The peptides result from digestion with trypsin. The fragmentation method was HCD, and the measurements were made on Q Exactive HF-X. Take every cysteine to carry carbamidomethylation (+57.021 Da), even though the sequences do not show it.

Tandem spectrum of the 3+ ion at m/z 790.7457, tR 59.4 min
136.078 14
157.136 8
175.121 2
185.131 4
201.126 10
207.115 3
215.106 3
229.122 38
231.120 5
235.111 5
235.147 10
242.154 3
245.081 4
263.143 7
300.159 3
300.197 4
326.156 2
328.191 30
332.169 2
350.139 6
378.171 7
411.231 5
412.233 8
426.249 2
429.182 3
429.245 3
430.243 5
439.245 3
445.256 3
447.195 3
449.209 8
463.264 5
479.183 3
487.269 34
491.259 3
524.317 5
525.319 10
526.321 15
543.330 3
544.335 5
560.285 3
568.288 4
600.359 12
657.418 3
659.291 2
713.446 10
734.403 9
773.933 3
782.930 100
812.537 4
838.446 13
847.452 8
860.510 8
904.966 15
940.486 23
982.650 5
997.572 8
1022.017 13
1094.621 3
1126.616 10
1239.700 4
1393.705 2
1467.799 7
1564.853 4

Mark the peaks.
| m/z | ion |
|---|---|
| 175.121 | y(1) |
| 487.269 | y(5) |
| 600.359 | y(6) |
| 713.446 | y(7) |
| 860.510 | y(8) |
| 997.572 | y(9) |
| 1126.616 | y(10) |
| 1239.700 | y(11) |
| 1467.799 | y(13) |
| 734.403 | y(13)(2+) |
| 1564.853 | y(14) |
| 782.930 | y(14)(2+) |
| 847.452 | y(15)(2+) |
| 904.966 | y(16)(2+) |
| 940.486 | y(17)(2+) |
| 1022.017 | y(18)(2+) |
| 229.122 | b(2) |
| 328.191 | b(3) |
| 491.259 | b(4) |
| 838.446 | y(15)-18(2+) |
| 201.126 | a(2) |
| 300.197 | a(3) |
| 463.264 | a(4) |
| 207.115 | internal-YA-28 |
| 215.106 | internal-DV |
| 235.111 | internal-YA |
| 235.147 | internal-VY-28 |
| 245.081 | internal-DE |
| 263.143 | internal-VY |
| 326.156 | internal-PPM |
| 350.139 | internal-YAD |
| 378.171 | internal-DVY |
| 439.245 | internal-PPMI |
| 449.209 | internal-DVYA |
| 479.183 | internal-YADE |
| 568.288 | internal-PPMIE |
| 136.078 | immonium Y |

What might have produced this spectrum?
IDVYADEPPMIEHFIIPGGTR
Estimated confidence: confident, 98%

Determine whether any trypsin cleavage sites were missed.
There are none.

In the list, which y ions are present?
y1, y5, y6, y7, y8, y9, y10, y11, y13, y14, y15, y16, y17 and y18.

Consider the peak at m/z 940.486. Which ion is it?
The signal at m/z 940.486 is annotated y(17)(2+): the last 17 residues (ADEPPMIEHFIIPGGTR), charge 2+.